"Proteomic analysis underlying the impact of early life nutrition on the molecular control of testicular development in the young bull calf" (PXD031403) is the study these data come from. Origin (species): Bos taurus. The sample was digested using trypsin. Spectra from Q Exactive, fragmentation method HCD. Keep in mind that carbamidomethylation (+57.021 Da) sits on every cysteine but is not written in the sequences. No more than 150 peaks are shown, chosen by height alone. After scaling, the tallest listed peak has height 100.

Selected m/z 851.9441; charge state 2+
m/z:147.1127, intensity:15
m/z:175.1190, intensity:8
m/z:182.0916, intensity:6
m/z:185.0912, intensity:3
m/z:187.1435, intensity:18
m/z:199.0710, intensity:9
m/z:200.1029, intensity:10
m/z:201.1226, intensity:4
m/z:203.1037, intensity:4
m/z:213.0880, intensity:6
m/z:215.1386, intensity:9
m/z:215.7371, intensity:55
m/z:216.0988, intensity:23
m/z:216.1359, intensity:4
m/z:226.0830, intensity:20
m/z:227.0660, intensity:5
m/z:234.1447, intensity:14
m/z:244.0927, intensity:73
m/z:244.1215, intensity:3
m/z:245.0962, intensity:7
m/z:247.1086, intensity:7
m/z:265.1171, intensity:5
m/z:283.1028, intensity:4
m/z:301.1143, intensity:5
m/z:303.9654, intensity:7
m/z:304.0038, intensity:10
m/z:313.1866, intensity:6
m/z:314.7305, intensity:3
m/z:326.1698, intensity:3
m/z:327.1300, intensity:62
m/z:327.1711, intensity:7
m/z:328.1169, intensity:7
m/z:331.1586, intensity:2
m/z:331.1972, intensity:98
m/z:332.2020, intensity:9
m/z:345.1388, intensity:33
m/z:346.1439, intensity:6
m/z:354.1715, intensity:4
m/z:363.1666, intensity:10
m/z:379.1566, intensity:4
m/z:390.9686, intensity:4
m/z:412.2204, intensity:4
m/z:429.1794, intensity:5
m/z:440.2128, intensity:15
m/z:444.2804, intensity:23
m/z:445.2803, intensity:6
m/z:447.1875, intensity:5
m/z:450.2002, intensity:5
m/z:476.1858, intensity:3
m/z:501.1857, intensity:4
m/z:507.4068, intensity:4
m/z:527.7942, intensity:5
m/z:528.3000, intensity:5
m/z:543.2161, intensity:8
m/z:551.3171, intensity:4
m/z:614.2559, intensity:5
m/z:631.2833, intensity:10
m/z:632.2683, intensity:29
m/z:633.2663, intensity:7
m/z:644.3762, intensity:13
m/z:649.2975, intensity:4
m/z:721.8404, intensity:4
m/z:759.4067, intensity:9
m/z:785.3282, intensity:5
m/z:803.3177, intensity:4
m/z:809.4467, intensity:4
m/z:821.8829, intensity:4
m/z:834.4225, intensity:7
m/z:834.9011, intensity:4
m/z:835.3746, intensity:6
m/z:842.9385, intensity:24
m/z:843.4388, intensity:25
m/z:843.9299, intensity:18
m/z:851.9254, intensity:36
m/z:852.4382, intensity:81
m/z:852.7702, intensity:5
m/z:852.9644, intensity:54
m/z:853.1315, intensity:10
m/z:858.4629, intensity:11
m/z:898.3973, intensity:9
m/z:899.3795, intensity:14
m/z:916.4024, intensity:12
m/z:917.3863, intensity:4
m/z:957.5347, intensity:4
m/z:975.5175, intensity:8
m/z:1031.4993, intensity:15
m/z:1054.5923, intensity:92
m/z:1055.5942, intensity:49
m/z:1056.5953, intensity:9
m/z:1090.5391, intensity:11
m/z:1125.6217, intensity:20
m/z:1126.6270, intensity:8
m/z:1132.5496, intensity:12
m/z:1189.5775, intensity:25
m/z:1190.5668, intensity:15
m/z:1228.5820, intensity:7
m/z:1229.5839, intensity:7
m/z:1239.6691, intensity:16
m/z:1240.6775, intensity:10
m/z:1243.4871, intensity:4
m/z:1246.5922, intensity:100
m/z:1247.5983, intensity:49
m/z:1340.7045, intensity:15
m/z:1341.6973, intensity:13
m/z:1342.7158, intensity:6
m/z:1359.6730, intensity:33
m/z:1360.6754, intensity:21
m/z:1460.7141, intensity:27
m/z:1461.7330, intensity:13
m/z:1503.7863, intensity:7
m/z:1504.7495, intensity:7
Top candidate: QAYTNAPVVDNELLR
Confidence in the match: 99%
Modified residues: none; Monoisotopic mass: 1701.8686 Da; Mass error: +3.0 ppm; Intensity explained: 25%; Cleavages seen: 10 of 14; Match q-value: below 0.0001; Organism: Bos taurus; Measured neutral mass: 1701.874 Da; Residues whose order the peaks leave open: Q1-A2, N11-L14
Fragment annotation: 175.12 is y1, 182.09 is b2-H2O, 200.10 is b2, 363.17 is b3, 447.19 is b4-NH3, 450.20 is int(AYTN), 527.79 is y9²⁺, 528.30 is y9²⁺ iso1, 631.28 is b6-H2O, 632.27 is b6-NH3, 633.27 is b6-NH3 iso1, 644.38 is y5, 649.30 is b6, 759.41 is y6, 842.94 is parent-H2O²⁺, 843.44 is parent-H2O²⁺ iso1, 858.46 is y7, 957.53 is y8, 1054.59 is y9, 1055.59 is y9 iso1, 1056.60 is y9 iso2, 1125.62 is y10, 1126.63 is y10 iso1, 1239.67 is y11, 1240.68 is y11 iso1, 1340.70 is y12, 1341.70 is y12 iso1, 1503.79 is y13